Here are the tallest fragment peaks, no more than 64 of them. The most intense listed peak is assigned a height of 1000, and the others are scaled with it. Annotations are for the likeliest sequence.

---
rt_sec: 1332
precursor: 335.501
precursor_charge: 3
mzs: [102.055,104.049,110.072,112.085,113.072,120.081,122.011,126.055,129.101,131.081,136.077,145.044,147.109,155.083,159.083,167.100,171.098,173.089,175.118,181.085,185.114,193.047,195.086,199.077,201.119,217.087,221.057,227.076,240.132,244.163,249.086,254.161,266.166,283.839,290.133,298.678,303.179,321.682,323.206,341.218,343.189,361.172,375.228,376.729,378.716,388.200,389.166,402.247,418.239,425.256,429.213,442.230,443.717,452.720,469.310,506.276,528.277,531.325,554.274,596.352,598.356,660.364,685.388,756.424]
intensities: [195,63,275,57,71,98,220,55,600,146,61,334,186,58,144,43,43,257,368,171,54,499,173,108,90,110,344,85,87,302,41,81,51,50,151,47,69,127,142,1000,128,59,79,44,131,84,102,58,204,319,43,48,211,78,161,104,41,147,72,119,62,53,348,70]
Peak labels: y2 = 244.163 | y3 = 341.218 | y4 = 469.310 | y5 = 598.356 | y6 = 685.388 | y7 = 756.424 | y7^2 = 378.716 | y1-H2O = 129.101 | y3-H2O = 323.206 | internal SEKP = 442.230 | imm E = 102.055
Best match: VC[Methylthio]ASEKPPK (confidence 0.99)
Elemental formula: C42H73N11O13S2 | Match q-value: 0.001 | Source protein: Ubiquitin carboxyl-terminal hydrolase (USP5, A0A8V0ZUX9) | Residues: 834-842 | Measured neutral mass: 1003.481 Da | Residues whose order the peaks leave open: V1-C2, P8-K9

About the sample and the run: Origin (species): Gallus gallus. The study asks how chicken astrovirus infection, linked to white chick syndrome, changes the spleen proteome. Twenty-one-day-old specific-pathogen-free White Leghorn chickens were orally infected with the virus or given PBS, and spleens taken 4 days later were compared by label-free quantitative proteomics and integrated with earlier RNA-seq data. Proteolytic enzyme: trypsin. The instrument used was Q Exactive.